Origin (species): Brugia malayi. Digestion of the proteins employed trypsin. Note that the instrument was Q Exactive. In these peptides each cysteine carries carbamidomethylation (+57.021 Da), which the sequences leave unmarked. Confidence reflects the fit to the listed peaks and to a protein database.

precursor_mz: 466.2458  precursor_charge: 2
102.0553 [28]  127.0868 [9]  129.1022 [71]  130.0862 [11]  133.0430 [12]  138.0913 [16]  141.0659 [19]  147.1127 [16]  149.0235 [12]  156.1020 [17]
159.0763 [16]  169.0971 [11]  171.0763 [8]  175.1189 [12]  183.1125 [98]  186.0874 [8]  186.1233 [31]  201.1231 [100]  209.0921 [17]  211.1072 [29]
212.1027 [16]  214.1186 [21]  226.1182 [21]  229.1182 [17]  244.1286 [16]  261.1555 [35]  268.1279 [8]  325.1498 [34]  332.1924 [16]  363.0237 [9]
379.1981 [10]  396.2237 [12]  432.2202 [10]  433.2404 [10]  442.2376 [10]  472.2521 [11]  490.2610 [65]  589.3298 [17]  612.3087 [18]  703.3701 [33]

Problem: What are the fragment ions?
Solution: 147.1127 [y1], 261.1555 [y2], 332.1924 [y3], 433.2404 [y4], 490.2610 [y5], 589.3298 [y6], 703.3701 [y7], 229.1182 [b2], 129.1022 [y1-H2O], 130.0862 [y1-NH3], 244.1286 [y2-NH3], 472.2521 [y5-H2O], 211.1072 [b2-H2O], 325.1498 [b3-H2O], 102.0553 [a1], 201.1231 [a2], 141.0659 [GT-H2O internal], 159.0763 [GT internal], 186.0874 [AN internal], 186.1233 [VN-CO internal], 214.1186 [VN internal]

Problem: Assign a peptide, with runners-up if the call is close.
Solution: EVNVGTANK, 99%